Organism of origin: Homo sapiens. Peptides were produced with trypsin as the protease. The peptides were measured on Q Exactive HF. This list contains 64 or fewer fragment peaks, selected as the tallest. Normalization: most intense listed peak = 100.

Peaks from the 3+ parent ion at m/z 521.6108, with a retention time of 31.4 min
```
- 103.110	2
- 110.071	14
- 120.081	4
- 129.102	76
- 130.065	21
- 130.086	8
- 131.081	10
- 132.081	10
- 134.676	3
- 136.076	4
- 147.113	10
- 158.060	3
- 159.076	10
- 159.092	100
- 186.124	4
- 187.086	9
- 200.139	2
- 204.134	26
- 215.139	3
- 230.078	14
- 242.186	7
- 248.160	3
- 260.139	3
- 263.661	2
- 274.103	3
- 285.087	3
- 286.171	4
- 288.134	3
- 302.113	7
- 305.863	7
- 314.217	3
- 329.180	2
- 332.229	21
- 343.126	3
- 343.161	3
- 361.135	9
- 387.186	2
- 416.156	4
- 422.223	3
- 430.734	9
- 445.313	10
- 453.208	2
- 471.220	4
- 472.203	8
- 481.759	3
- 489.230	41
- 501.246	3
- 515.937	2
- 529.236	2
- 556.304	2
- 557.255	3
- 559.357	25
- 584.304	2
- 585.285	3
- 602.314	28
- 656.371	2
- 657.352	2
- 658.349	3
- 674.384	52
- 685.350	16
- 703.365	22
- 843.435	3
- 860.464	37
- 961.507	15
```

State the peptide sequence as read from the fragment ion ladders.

At charge 3+, a precursor m/z of 521.6108 gives a neutral mass of 1561.811 Da.

y ladder from the C-terminus, baseline water + proton = 19.018:
y1 147.113: +128.095 = K
y2 204.134: +57.021 = G
y3 332.229: +128.095 = K
y4 445.313: +113.084 = L/I
y5 559.357: +114.044 = N
y6 674.384: +115.027 = D
y7 860.464: +186.080 = W
y8 961.507: +101.043 = T
The last y ion falls 601.31 short of MH+, which corresponds to an open gap

b ladder as read from the N-terminus, with a proton (1.007) as the base:
b? 489.230: +488.223 = an open gap
b? 602.314: +113.084 = L/I
b? 703.365: +101.051 = T

Putting the steps together: [488.223]LTWDNLKGK. This is not a full sequence. Each L may be isoleucine.

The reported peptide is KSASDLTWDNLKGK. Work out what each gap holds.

488.223 = KSASD (calculated 488.223)
Calculated mass 1561.810 Da; observed 1561.811 Da.

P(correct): 0.99
Annotation: 147.113: y(1), 204.134: y(2), 332.229: y(3), 445.313: y(4), 559.357: y(5), 674.384: y(6), 860.464: y(7), 430.734: y(7)^2+, 961.507: y(8), 489.230: b(5), 602.314: b(6), 703.365: b(7), 129.102: y(1)-H2O, 130.086: y(1)-NH3, 186.124: y(2)-H2O, 314.217: y(3)-H2O, 656.371: y(6)-H2O, 657.352: y(6)-NH3, 329.180: y(6)-NH3^2+, 843.435: y(7)-NH3, 422.223: y(7)-NH3^2+, 471.220: b(5)-H2O, 472.203: b(5)-NH3, 584.304: b(6)-H2O, 585.285: b(6)-NH3, 685.350: b(7)-H2O, 515.937: prec-NH3^3+, 131.081: internal-SA-CO, 159.076: internal-SA, 215.139: internal-LT, 230.078: internal-DN, 242.186: internal-LK, 260.139: internal-TW-CO, 274.103: internal-ASD, 288.134: internal-TW, 302.113: internal-WD, 343.161: internal-DNL, 361.135: internal-SASD, 387.186: internal-ASDL, 416.156: internal-WDN, 159.092: imm(W)